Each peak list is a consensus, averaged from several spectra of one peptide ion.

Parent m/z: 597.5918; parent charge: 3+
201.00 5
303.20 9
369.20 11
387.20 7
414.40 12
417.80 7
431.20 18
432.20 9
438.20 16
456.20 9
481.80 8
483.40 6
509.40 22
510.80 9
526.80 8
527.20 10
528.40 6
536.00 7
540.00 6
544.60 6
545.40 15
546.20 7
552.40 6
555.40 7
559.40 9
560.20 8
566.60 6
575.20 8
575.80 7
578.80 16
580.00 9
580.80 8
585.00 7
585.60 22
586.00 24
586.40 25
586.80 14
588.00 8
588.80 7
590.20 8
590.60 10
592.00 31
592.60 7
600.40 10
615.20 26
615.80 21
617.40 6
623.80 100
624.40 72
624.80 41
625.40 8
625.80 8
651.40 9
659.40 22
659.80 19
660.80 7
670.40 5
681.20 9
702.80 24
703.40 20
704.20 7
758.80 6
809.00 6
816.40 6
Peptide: EGAESAPEGEM[+15.9949]QQQQR
Chance of being right: 0.99
Calculated monoisotopic mass: 1789.7537 Da
Explained intensity: 34%
From protein: Y-box-binding protein 1 (ybx1, B5DE31)
Peak identities: y10++ at 623.80 | p-H2O+++ at 592.00 | y12++ at 702.80 | y11++ at 659.40 | y3 at 431.20 | b6 at 545.40 | b4-H2O at 369.20 | b6-H2O at 527.20 | y4 at 559.40 | y8++ at 510.80 | y2 at 303.20 | b5-H2O at 456.20 | b13++ at 681.20 | y9++ at 575.20 | b4 at 387.20 | b15++ at 809.00 | y5-NH3 at 670.40

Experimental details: Sample: Danio rerio. Fragmentation technique: CID. Fragment m/z values are accurate only to about 0.5.